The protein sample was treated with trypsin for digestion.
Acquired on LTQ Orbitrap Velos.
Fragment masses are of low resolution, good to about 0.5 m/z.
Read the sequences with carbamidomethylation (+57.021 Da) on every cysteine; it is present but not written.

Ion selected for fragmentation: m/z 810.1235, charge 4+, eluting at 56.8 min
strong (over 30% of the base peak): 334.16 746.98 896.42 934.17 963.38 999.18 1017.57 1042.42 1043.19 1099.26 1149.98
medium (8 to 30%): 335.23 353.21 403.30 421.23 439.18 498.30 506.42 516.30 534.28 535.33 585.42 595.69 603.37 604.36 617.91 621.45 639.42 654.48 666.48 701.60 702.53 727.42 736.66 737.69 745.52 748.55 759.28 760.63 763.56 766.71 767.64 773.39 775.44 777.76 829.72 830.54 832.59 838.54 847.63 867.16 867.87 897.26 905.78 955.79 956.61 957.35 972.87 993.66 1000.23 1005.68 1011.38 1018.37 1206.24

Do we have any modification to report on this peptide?
No, there is none to report.

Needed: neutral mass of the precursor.
The expression (m/z − 1.00728) × 4 evaluates to 3236.465 Da.

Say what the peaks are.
{"759.28": "y6", "830.54": "y7 +A", "847.63": "y14²⁺", "955.79": "y16²⁺ +SE", "999.18": "y17²⁺ +S", "1042.42": "y18²⁺ +S", "1099.26": "y19²⁺ +L", "1149.98": "y20²⁺ +T", "1206.24": "y21²⁺ +L", "896.42": "y24³⁺ +SST", "934.17": "y25³⁺ +L", "1017.57": "y27³⁺ +YS", "439.18": "b4", "639.42": "b6 +LS", "353.21": "y3-H2O", "334.16": "b3-H2O", "421.23": "b4-H2O", "534.28": "b5-H2O", "535.33": "b5-H2O M+1"}

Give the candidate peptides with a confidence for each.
{"STYSLSSTLTLSSSEYQSHNAYACEVSHK": "99%"}

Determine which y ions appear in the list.
y6, y7, y14, y16, y17, y18, y19, y20, y21, y24, y25 and y27.